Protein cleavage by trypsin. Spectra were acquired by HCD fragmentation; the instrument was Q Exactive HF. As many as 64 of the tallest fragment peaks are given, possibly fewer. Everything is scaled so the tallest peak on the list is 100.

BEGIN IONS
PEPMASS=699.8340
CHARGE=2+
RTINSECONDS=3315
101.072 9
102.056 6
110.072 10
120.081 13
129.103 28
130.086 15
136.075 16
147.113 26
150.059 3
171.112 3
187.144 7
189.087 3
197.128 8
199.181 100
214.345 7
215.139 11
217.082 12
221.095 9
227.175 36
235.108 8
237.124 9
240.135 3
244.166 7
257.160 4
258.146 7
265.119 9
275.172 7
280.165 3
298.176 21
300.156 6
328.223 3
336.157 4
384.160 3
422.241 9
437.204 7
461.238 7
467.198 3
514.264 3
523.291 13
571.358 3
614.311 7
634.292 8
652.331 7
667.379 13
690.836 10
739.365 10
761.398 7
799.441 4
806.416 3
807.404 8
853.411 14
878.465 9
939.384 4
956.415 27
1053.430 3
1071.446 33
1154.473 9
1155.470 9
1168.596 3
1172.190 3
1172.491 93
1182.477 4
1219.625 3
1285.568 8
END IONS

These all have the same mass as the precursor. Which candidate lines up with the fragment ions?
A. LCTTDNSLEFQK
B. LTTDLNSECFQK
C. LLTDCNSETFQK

Choose C, LLTDCNSETFQK. Matching b and y ions: 4 for A, 5 for B and 13 for C.

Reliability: very high, 99%
Peak identities:
- Q immonium, 101.072
- E immonium, 102.056
- F immonium, 120.081
- y1-H2O, 129.103
- y1-NH3, 130.086
- y1, 147.113
- internal-LT-CO, 187.144
- internal-TD-CO, 189.087
- internal-LT-H2O, 197.128
- a2, 199.181
- internal-LT, 215.139
- internal-TD, 217.082
- b2, 227.175
- y2-H2O, 257.160
- y2-NH3, 258.146
- y2, 275.172
- b3, 328.223
- y3, 422.241
- y4, 523.291
- y11-H2O++, 634.292
- y5, 652.331
- y6, 739.365
- y7, 853.411
- y8-NH3, 939.384
- y8, 956.415
- y9-H2O, 1053.430
- y9, 1071.446
- y10-H2O, 1154.473
- y10-NH3, 1155.470
- y10, 1172.491
- y11, 1285.568